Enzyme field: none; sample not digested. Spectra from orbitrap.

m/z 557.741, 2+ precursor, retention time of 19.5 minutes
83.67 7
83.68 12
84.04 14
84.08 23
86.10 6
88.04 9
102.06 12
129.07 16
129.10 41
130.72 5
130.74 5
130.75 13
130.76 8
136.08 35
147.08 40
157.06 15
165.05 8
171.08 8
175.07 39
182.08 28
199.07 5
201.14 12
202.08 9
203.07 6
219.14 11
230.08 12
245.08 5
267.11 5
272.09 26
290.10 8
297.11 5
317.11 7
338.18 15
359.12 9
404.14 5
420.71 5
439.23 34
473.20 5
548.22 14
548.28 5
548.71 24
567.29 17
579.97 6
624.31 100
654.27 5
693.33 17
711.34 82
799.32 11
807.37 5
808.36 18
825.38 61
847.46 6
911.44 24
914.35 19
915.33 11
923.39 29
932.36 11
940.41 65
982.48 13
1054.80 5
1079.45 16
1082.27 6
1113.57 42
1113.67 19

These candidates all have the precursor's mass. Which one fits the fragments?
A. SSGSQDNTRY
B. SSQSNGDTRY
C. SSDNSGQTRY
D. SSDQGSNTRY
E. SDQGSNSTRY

Option C. A count of matched b and y ions gives 5 for A, 5 for B, 11 for C, 7 for D and 4 for E.

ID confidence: confident
Assignments:
84.04	immonium Q-NH3
88.04	immonium D
136.08	immonium Y
147.08	a2
157.06	b2-H2O
175.07	b2
182.08	y1
202.08	int NS
203.07	int SD
230.08	int DN
272.09	b3-H2O
290.10	b3
317.11	int SDN
338.18	y2
404.14	b4
439.23	y3
567.29	y4
624.31	y5
693.33	y6-H2O
711.34	y6
807.37	y7-H2O
808.36	y7-NH3
825.38	y7
923.39	y8-NH3
940.41	y8